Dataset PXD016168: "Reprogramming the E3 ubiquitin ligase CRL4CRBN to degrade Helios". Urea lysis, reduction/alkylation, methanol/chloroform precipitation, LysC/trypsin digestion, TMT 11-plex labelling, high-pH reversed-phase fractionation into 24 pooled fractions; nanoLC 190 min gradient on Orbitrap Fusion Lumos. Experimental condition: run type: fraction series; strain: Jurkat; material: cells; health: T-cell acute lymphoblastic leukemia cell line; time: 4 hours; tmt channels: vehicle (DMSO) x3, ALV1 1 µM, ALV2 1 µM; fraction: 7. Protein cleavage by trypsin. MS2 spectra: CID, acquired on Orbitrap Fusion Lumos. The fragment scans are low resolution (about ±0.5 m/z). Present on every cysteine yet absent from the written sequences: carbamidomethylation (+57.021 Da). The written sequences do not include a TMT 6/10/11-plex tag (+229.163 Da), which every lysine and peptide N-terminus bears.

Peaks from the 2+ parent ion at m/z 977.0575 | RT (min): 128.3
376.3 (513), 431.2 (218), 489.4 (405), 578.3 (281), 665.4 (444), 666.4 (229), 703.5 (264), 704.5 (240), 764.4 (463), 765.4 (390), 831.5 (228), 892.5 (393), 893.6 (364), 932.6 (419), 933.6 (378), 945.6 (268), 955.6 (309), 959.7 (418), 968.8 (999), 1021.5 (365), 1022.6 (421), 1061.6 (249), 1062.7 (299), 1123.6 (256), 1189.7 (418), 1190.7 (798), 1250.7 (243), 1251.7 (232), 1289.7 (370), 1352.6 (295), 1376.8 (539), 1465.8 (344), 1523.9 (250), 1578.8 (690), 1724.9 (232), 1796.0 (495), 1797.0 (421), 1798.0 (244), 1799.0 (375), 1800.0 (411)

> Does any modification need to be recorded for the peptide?
No, none.

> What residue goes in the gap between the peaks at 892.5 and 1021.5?
The gap comes to 129.0. The residue that fits is glutamate (E), residue mass 129.0.

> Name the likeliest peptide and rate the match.
SNFSVQETQTLLK
Est. probability: 0.99

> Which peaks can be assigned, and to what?
ion	m/z
y1	376.3
b2	431.2
y2	489.4
b3	578.3
b4	665.4
b4 isotope	666.4
y4	703.5
b5	764.4
y5	831.5
b6	892.5
y6	932.6
b7	1021.5
y7	1061.6
y8	1189.7
b9	1250.7
b9 isotope	1251.7

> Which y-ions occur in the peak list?
y1, y2, y4, y5, y6, y7 and y8.

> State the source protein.
Myb/SANT-like DNA-binding domain-containing protein 4 (MSANTD4, Q8NCY6), residues 10 to 22.

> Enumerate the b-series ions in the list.
b2, b3, b4, b5, b6, b7 and b9.

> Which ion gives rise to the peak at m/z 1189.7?
The annotation at m/z 1189.7 is y8, which stands for the last 8 residues (QETQTLLK), charge 1+.